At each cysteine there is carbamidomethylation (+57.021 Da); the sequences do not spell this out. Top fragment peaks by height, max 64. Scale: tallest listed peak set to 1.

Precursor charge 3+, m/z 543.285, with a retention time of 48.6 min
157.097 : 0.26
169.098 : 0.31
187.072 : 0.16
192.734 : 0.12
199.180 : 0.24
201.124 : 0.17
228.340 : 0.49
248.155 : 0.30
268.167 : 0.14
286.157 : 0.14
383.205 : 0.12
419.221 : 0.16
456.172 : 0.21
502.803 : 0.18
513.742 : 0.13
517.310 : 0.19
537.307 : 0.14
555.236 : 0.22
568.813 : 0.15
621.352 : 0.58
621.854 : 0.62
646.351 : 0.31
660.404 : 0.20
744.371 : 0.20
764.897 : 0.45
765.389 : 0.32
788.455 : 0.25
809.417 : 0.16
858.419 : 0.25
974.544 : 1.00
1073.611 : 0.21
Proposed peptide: VGDDPAVWQLKNSAK
Assignment confidence: 0.99
Other contenders: nothing close
Modified residues: none | Share of listed intensity explained: 58% | Cleavages seen: 8 of 14 | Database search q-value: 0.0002 | Protein match: Talin-1 (Tln1, P26039) | Location: 2105-2119 | Residues whose order the peaks leave open: P5-A6, L10-K11, N12-K15
Ion assignments:
157.097 : 0.26 b(2)
169.098 : 0.31 PA internal
187.072 : 0.16 none
192.734 : 0.12 none
199.180 : 0.24 none
201.124 : 0.17 y(2)-NH3
228.340 : 0.49 none
248.155 : 0.30 none
268.167 : 0.14 PAV internal
286.157 : 0.14 VW internal
383.205 : 0.12 none
419.221 : 0.16 y(4)
456.172 : 0.21 none
502.803 : 0.18 none
513.742 : 0.13 none
517.310 : 0.19 none
537.307 : 0.14 y(9)(2+)
555.236 : 0.22 b(6)
568.813 : 0.15 none
621.352 : 0.58 y(11)(2+)
621.854 : 0.62 y(11)(2+) M+1
646.351 : 0.31 none
660.404 : 0.20 y(6)
744.371 : 0.20 none
764.897 : 0.45 y(14)(2+)
765.389 : 0.32 none
788.455 : 0.25 y(7)
809.417 : 0.16 none
858.419 : 0.25 none
974.544 : 1.00 y(8)
1073.611 : 0.21 y(9)

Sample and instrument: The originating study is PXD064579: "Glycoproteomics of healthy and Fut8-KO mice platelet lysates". The sample was obtained from Mus musculus. The study checks by N-glycoproteomics whether knocking out Fut8, the enzyme that adds core fucose, removes core fucosylation from mouse platelet proteins. Platelet lysates from healthy wild-type mice (n = 3) and Fut8 knockout mice (n = 3) were compared. The sample: material: platelet lysate; extract: HILIC glycopeptide enrichment of tryptic peptides. Cleaved with trypsin. Instrument used: Orbitrap Exploris 480. Fragmentation used: HCD.